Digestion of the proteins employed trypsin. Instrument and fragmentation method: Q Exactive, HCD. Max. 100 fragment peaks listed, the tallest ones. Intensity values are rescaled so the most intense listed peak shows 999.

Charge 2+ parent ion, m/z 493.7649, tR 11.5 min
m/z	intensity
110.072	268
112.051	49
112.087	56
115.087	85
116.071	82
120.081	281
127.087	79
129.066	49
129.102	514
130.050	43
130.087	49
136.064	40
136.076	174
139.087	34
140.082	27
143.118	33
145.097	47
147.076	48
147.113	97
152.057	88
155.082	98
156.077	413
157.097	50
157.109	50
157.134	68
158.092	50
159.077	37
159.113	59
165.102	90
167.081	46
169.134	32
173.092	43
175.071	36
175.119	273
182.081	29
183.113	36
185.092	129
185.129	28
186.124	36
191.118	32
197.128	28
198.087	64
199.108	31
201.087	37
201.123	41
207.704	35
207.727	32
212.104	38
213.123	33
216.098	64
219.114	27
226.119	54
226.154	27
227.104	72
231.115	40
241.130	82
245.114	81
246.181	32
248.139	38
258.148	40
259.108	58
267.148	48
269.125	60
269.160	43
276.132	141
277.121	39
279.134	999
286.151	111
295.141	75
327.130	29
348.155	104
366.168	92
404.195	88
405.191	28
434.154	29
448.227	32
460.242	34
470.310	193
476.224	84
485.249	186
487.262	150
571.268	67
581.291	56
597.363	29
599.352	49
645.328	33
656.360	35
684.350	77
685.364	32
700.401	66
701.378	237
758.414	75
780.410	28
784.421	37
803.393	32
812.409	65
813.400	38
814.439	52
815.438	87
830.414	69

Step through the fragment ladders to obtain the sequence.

Neutral precursor mass: 985.515 Da, from m/z 493.7649 at charge 2+.

Starting from water plus a proton (19.018), the y series reads from the C-terminus:
y1 175.119: +156.101 = R
y 701.378: +526.259 = residues not identified by this step
y 830.414: +129.036 = E
From the end of the y ladder to the whole peptide (MH+): 156.11 = R

b ladder, starting at 1.007 for a proton, read from the N-terminus:
b2 286.151: +285.144 = a gap that may be E + R, or V + W (this step gives no order)
b 571.268: +285.117 = residues not identified by this step
b 684.350: +113.082 = L/I
b 812.409: +128.059 = Q
Remainder from the last b ion to MH+ minus water: 156.10 = R

These steps get as far as RE[285.117]LQR, leaving the gaps open. Read L as L or I.

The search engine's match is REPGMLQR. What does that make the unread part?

The gap of 285.117 is PGM, calculated 285.115.
The peptide's calculated mass is 985.513 Da.

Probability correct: 0.95
Labelled peaks: y1 175.119; y6 701.378; y7 830.414; b2 286.151; b5 571.268; b6 684.350; b7 812.409; y1-18 157.109; y1-17 158.092; y7-17 813.400; b2-17 269.125; b4-17^2 212.104; a6 656.360; p-17^2 485.249; immonium R-17 112.087